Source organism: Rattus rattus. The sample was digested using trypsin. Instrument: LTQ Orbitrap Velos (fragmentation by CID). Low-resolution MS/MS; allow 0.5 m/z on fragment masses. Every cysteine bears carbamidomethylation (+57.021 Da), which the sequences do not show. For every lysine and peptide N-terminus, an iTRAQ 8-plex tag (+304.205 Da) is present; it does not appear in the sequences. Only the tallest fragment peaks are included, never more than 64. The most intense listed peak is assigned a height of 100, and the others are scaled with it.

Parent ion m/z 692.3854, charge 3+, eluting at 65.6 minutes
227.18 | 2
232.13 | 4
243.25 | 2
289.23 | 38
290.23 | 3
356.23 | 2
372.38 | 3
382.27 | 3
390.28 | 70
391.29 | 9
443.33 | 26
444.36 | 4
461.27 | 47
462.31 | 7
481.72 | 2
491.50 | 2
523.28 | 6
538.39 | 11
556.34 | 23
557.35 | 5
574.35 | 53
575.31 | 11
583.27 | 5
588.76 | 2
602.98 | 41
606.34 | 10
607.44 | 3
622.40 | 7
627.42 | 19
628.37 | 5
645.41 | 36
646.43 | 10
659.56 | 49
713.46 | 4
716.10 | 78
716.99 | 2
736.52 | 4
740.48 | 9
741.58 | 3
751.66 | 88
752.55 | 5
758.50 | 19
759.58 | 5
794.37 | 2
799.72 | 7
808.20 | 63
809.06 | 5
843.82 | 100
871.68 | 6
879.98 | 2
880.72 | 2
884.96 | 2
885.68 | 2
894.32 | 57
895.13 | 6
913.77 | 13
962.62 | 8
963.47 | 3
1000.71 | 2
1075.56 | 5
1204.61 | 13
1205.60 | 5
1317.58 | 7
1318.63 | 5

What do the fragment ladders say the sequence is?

Neutral precursor mass: 2074.134 Da, from m/z 692.3854 at charge 3+.

y series (read from the C-terminus; start 19.018, water plus a proton):
y2 232.13: +213.11 = a gap consistent with G + R, or N + V
y3 289.23: +57.10 = G
y4 390.28: +101.05 = T
y5 461.27: +70.99 = A
y6 574.35: +113.08 = L/I
y7 645.41: +71.06 = A
y8 758.50: +113.09 = L/I
y9 871.68: +113.18 = L/I
y10 1000.71: +129.03 = E
Remainder from the last y ion to MH+: 1074.43 = a gap, not read here

b ladder, starting at 1.007 for a proton, read from the N-terminus:
b? 523.28: +522.27 = a gap consistent with A + F, or A + M(+15.99), or M + S, after taking off the terminal +304.21
b? 622.40: +99.12 = V
b? 736.52: +114.12 = possibly N, or G + G
b? 962.62: +226.10 = a gap consistent with E + P, or L/I + L/I
b? 1075.56: +112.94 = L/I
b? 1204.61: +129.05 = E

Putting the steps together: <gap 522.27>V<gap 114.12><gap 226.10>LELLALATG<gap 213.11>. This is not a full sequence. Any L could be I.

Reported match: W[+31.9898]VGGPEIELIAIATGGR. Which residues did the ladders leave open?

[+304.2054]-W[+31.9898] accounts for the 522.27 gap (calc. 522.275).
GG accounts for the 114.12 gap (calc. 114.043).
PE accounts for the 226.10 gap (calc. 226.095).
GR accounts for the 213.11 gap (calc. 213.123).
The whole peptide comes to 2074.137 Da, against 2074.134 measured.

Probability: 90%
Peak identities: 232.13 (y2+), 289.23 (y3+), 390.28 (y4+), 461.27 (y5+), 574.35 (y6+), 645.41 (y7+), 758.50 (y8+), 871.68 (y9+), 1000.71 (y10+), 523.28 (b1+), 622.40 (b2+), 736.52 (b4+), 962.62 (b6+), 1075.56 (b7+), 538.39 (b7++), 1204.61 (b8+), 602.98 (b8++), 659.56 (b9++), 716.10 (b10++), 751.66 (b11++), 808.20 (b12++), 843.82 (b13++), 894.32 (b14++), 443.33 (y5-H2O+), 556.34 (y6-H2O+), 627.42 (y7-H2O+), 740.48 (y8-H2O+), 913.77 (b15-H2O++), 391.29 (y4+ isotope), 444.36 (y5-H2O+ isotope), 462.31 (y5+ isotope), 575.31 (y6+ isotope), 646.43 (y7+ isotope), 741.58 (y8-H2O+ isotope), 759.58 (y8+ isotope), 963.47 (b6+ isotope), 1205.60 (b8+ isotope)